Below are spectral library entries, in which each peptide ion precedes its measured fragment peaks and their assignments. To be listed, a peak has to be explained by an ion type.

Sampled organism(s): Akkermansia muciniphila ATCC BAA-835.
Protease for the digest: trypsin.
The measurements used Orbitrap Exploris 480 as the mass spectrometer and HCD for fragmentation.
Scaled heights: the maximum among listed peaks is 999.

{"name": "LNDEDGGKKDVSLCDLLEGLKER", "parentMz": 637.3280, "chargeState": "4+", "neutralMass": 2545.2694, "data": [
  {"mz": 102.055, "intensity": 160, "annotation": "Imm-E"},
  {"mz": 173.129, "intensity": 81, "annotation": "internal-SL-CO"},
  {"mz": 175.119, "intensity": 206, "annotation": "y1"},
  {"mz": 183.113, "intensity": 241, "annotation": "internal-SL-H2O"},
  {"mz": 200.139, "intensity": 113, "annotation": "a2"},
  {"mz": 201.123, "intensity": 208, "annotation": "internal-SL"},
  {"mz": 211.108, "intensity": 190, "annotation": "b2-NH3"},
  {"mz": 228.135, "intensity": 356, "annotation": "b2"},
  {"mz": 229.118, "intensity": 81, "annotation": "internal-DL"},
  {"mz": 230.077, "intensity": 119, "annotation": "internal-ND"},
  {"mz": 245.077, "intensity": 93, "annotation": "internal-DE"},
  {"mz": 301.686, "intensity": 147, "annotation": "y5++"},
  {"mz": 332.127, "intensity": 83, "annotation": "internal-LCD"},
  {"mz": 366.205, "intensity": 88, "annotation": "y6++"},
  {"mz": 422.748, "intensity": 198, "annotation": "y7++"},
  {"mz": 432.258, "intensity": 206, "annotation": "y3"},
  {"mz": 479.291, "intensity": 118, "annotation": "y8++"},
  {"mz": 545.340, "intensity": 104, "annotation": "y4"},
  {"mz": 588.313, "intensity": 225, "annotation": "y10++"},
  {"mz": 602.363, "intensity": 771, "annotation": "y5"},
  {"mz": 609.057, "intensity": 86, "annotation": "y22++++"},
  {"mz": 609.312, "intensity": 114, "annotation": "y22++++ M+1"},
  {"mz": 633.071, "intensity": 229, "annotation": "p-NH3++++"},
  {"mz": 633.318, "intensity": 315, "annotation": "p-NH3++++ M+1"},
  {"mz": 644.851, "intensity": 140, "annotation": "y11++"},
  {"mz": 654.020, "intensity": 206, "annotation": "y18+++"},
  {"mz": 688.366, "intensity": 334, "annotation": "y12++"},
  {"mz": 692.365, "intensity": 289, "annotation": "y19+++"},
  {"mz": 713.392, "intensity": 117, "annotation": "y6-H2O"},
  {"mz": 731.405, "intensity": 999, "annotation": "y6"},
  {"mz": 735.380, "intensity": 267, "annotation": "y20+++"},
  {"mz": 737.892, "intensity": 90, "annotation": "y13++"},
  {"mz": 773.722, "intensity": 866, "annotation": "y21+++"},
  {"mz": 786.846, "intensity": 125, "annotation": "b15-NH3++"},
  {"mz": 795.365, "intensity": 321, "annotation": "b15++"},
  {"mz": 811.742, "intensity": 975, "annotation": "y22+++"},
  {"mz": 844.493, "intensity": 491, "annotation": "y7"},
  {"mz": 851.900, "intensity": 121, "annotation": "b16++"},
  {"mz": 859.460, "intensity": 125, "annotation": "y15++"},
  {"mz": 943.498, "intensity": 95, "annotation": "y17-NH3++"},
  {"mz": 957.575, "intensity": 127, "annotation": "y8"},
  {"mz": 980.529, "intensity": 88, "annotation": "y18++"},
  {"mz": 1038.050, "intensity": 75, "annotation": "y19++"},
  {"mz": 1038.546, "intensity": 110, "annotation": "y19++ M+1"},
  {"mz": 1072.600, "intensity": 156, "annotation": "y9"},
  {"mz": 1175.608, "intensity": 210, "annotation": "y10"}
]}
Confidence: 0.99

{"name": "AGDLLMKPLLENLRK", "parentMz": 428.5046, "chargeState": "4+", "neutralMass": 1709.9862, "data": [
  {"mz": 101.071, "intensity": 184, "annotation": "a2"},
  {"mz": 102.055, "intensity": 65, "annotation": "Imm-E"},
  {"mz": 104.053, "intensity": 44, "annotation": "Imm-M"},
  {"mz": 129.066, "intensity": 223, "annotation": "b2"},
  {"mz": 129.102, "intensity": 930, "annotation": "y1-H2O"},
  {"mz": 145.061, "intensity": 58, "annotation": "internal-GD-CO"},
  {"mz": 173.056, "intensity": 103, "annotation": "internal-GD"},
  {"mz": 183.149, "intensity": 91, "annotation": "internal-PL-CO"},
  {"mz": 199.181, "intensity": 132, "annotation": "internal-LL-CO"},
  {"mz": 201.123, "intensity": 340, "annotation": "internal-DL-CO"},
  {"mz": 211.144, "intensity": 91, "annotation": "internal-PL"},
  {"mz": 217.137, "intensity": 82, "annotation": "internal-LM-CO"},
  {"mz": 227.176, "intensity": 93, "annotation": "internal-LL"},
  {"mz": 229.118, "intensity": 118, "annotation": "internal-DL"},
  {"mz": 244.092, "intensity": 138, "annotation": "b3"},
  {"mz": 245.132, "intensity": 34, "annotation": "internal-LM"},
  {"mz": 260.142, "intensity": 176, "annotation": "internal-MK"},
  {"mz": 265.674, "intensity": 53, "annotation": "y4++"},
  {"mz": 286.139, "intensity": 255, "annotation": "internal-GDL"},
  {"mz": 321.191, "intensity": 48, "annotation": "y5-H2O++"},
  {"mz": 324.230, "intensity": 39, "annotation": "internal-PLL"},
  {"mz": 328.208, "intensity": 51, "annotation": "y8+++"},
  {"mz": 329.182, "intensity": 57, "annotation": "a4"},
  {"mz": 330.192, "intensity": 37, "annotation": "y5++"},
  {"mz": 342.202, "intensity": 32, "annotation": "internal-DLL"},
  {"mz": 357.176, "intensity": 43, "annotation": "b4"},
  {"mz": 386.738, "intensity": 82, "annotation": "y6++"},
  {"mz": 399.222, "intensity": 66, "annotation": "internal-GDLL"},
  {"mz": 416.297, "intensity": 70, "annotation": "y3"},
  {"mz": 443.280, "intensity": 62, "annotation": "y7++"},
  {"mz": 470.274, "intensity": 59, "annotation": "b9++"},
  {"mz": 482.800, "intensity": 39, "annotation": "y8-H2O++"},
  {"mz": 483.294, "intensity": 58, "annotation": "y8-NH3++"},
  {"mz": 489.974, "intensity": 175, "annotation": "y12+++"},
  {"mz": 491.805, "intensity": 879, "annotation": "y8++"},
  {"mz": 513.309, "intensity": 41, "annotation": "y4-NH3"},
  {"mz": 528.318, "intensity": 78, "annotation": "y13+++"},
  {"mz": 530.342, "intensity": 250, "annotation": "y4"},
  {"mz": 546.848, "intensity": 40, "annotation": "y9-H2O++"},
  {"mz": 555.853, "intensity": 480, "annotation": "y9++"},
  {"mz": 612.858, "intensity": 36, "annotation": "y10-NH3++"},
  {"mz": 621.373, "intensity": 519, "annotation": "y10++"},
  {"mz": 641.374, "intensity": 34, "annotation": "y5-H2O"},
  {"mz": 642.356, "intensity": 56, "annotation": "y5-NH3"},
  {"mz": 659.383, "intensity": 460, "annotation": "y5"},
  {"mz": 669.402, "intensity": 49, "annotation": "y11-NH3++"},
  {"mz": 677.915, "intensity": 610, "annotation": "y11++"},
  {"mz": 734.457, "intensity": 125, "annotation": "y12++"},
  {"mz": 772.468, "intensity": 275, "annotation": "y6"},
  {"mz": 811.474, "intensity": 29, "annotation": "y14-H2O++"},
  {"mz": 885.549, "intensity": 132, "annotation": "y7"},
  {"mz": 964.599, "intensity": 41, "annotation": "y8-H2O"},
  {"mz": 982.603, "intensity": 999, "annotation": "y8"}
]}
Confidence: 0.99